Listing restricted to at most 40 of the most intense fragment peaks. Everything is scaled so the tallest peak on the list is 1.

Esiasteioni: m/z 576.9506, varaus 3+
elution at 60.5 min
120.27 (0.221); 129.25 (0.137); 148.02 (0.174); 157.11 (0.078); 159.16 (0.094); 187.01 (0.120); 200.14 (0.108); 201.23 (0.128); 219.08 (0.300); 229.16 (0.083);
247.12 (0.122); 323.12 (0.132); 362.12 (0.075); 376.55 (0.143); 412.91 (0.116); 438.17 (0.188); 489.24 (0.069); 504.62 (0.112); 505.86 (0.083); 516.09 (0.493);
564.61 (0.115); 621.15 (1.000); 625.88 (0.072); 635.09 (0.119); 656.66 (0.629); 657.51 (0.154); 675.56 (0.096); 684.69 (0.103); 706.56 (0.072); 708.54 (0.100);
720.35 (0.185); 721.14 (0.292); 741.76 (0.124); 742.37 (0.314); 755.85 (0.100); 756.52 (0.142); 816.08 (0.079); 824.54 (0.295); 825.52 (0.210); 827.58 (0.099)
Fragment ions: 489.24: y5, 824.54: y8 +PTH, 412.91: y8(2+), 635.09: y11(2+) +EEW, 684.69: y12(2+) +V, 741.76: y13(2+) +D, 247.12: b2 +VF, 362.12: b3 +D, 621.15: b10(2+), 157.11: y1-18, 625.88: y11-18(2+), 229.16: b2-18, 219.08: a2, 120.27: imm F, 159.16: imm W
Peptide: VFDVEEWPTHGGSLR, probability 99%
Calculated monoisotopic mass: 1727.8267 Da
Error: +1.9 ppm
Share of listed intensity explained: 39%
Bonds covered: 5 of 14
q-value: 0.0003
Measured neutral mass: 1727.830 Da

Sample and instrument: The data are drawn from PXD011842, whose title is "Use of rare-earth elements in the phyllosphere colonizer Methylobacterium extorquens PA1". Organism(s): Methylorubrum extorquens PA1. Conditions of this sample: strain: PA1; material: bacterial cells. Cleavage enzyme: trypsin. Measured on Orbitrap Fusion (HCD). MS2 resolution: low (0.5 m/z tolerance).